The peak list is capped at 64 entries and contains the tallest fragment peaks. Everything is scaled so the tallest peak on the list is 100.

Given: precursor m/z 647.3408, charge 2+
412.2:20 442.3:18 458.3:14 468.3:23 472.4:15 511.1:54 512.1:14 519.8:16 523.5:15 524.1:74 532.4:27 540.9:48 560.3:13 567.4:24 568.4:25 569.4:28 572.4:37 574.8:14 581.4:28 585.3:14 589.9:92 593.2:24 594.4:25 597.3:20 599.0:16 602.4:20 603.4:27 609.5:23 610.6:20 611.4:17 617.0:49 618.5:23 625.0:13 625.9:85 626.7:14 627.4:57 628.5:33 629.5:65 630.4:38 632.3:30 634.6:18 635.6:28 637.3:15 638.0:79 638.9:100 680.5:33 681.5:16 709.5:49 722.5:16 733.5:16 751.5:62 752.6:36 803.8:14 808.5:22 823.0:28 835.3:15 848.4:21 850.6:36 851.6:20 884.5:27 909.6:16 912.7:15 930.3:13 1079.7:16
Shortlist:
- [+43.0058]-LVETVHNWRP [good]
Formula: C58H88N18O16
Calculated monoisotopic mass: 1292.6626 Da
Share of listed intensity explained: 18%
Backbone bonds with an ion: 7 of 9
Protein's organism: Acidithiobacillus caldus
Observed mass: 1292.667 Da
Residues whose order the peaks leave open: N7-R9
Peak identities:
| m/z | ion |
|---|---|
| 458.3 | y3 or a4 |
| 468.3 | b4-H2O |
| 519.8 | y8²⁺ |
| 567.4 | b5-H2O |
| 569.4 | y9²⁺ |
| 572.4 | y4 |
| 585.3 | b5 |
| 589.9 | b9²⁺ |
| 709.5 | y5 |
| 722.5 | b6 |
| 808.5 | y6 |
| 909.6 | y7 |

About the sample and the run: This sample is of Acidithiobacillus caldus origin. Reference proteome of the acidophilic sulfur-oxidising bacterium Acidithiobacillus caldus grown axenically in continuous culture, part of a biomining project studying planktonic and biofilm cells of single and mixed acidophile cultures on chalcopyrite. Acetone-precipitated proteins dissolved in urea/thiourea, reduced with DTT, alkylated with iodoacetamide, digested with LysC then trypsin, desalted on STAGE tips; nano-LC with a 180 min gradient, Orbitrap MS/MS, positive mode, data-dependent acquisition. Sample details: strain: DSM 8584; genome: GCF_000175575.2; setting: axenic continuous culture, 38 °C; medium: Mackintosh basal salt medium with 5 mM potassium tetrathionate, pH 2.0. Digestion protease: trypsin. The instrument was LTQ Orbitrap Elite, and the fragmentation method was CID. Fragment tolerance: 0.5 m/z.